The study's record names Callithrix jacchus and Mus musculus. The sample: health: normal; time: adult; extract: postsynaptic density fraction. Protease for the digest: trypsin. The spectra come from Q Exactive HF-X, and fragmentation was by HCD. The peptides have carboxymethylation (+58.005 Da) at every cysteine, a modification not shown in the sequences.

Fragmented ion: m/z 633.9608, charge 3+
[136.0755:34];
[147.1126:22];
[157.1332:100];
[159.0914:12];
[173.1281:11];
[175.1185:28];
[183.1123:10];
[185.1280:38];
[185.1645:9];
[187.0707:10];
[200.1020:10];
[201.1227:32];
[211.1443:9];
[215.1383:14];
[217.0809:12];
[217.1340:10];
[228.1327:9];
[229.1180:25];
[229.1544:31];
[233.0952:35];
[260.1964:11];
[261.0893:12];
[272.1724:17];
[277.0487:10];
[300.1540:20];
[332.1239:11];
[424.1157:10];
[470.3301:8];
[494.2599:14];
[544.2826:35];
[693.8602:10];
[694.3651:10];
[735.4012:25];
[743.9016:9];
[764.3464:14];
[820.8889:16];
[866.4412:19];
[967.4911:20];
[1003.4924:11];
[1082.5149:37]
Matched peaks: {"y_1 +R": 175.1185, "y_5": 544.2826, "y_9": 1003.4924, "a_2": 217.1340}
Putative peptide: FPSSFCGICGLKPTGNR
Reliability: 60%
Measured neutral mass: 1898.861 Da
Looks chimeric with: ALDTMNFDVIK [z=2] - y_1 147.1126, b_2 185.1280, y_2 260.1964, b_3 300.1540, y_6 735.4012, y_7 866.4412, y_8 967.4911, y_9 1082.5149